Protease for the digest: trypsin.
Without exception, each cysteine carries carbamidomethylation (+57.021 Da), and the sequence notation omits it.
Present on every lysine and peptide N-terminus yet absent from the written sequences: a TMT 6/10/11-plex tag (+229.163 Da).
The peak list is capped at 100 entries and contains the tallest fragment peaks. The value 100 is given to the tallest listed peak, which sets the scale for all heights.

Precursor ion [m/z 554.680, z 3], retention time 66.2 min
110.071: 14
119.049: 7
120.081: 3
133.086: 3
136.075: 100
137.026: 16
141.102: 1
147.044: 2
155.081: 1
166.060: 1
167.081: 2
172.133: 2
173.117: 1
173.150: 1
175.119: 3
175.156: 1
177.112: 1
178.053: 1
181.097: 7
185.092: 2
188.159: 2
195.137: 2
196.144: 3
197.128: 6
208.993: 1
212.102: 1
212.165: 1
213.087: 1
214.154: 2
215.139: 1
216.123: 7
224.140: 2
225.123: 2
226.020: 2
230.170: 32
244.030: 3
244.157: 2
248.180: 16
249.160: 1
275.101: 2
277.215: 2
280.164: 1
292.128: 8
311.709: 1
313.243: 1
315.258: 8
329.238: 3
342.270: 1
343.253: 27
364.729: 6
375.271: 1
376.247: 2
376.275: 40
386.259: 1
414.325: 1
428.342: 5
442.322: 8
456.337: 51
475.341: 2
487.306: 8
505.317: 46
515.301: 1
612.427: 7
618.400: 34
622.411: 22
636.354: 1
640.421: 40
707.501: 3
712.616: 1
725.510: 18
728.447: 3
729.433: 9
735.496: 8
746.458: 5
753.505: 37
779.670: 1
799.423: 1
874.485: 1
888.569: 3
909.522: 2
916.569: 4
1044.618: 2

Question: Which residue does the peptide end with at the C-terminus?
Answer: The residue is lysine (K).

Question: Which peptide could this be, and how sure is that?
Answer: LLPSLYQLEK
Confidence: 99%

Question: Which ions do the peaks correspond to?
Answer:
136.075  imm. Y
167.081  int PS-H2O
185.092  int PS
230.170  whole tag
244.157  y2-H2O++
292.128  int YQ
315.258  a1
343.253  b1
364.729  y4-H2O++
376.275  y1
428.342  a2
456.337  b2
487.306  y2-H2O
505.317  y2
612.427  a4
618.400  y3
622.411  b4-H2O
640.421  b4
725.510  a5
728.447  y4-H2O
729.433  y4-NH3
735.496  b5-H2O
746.458  y4
753.505  b5
888.569  a6
909.522  y5
916.569  b6
1044.618  b7

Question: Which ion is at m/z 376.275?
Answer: The identity of the m/z 376.275 peak is y1: the last residue (K), charge 1+.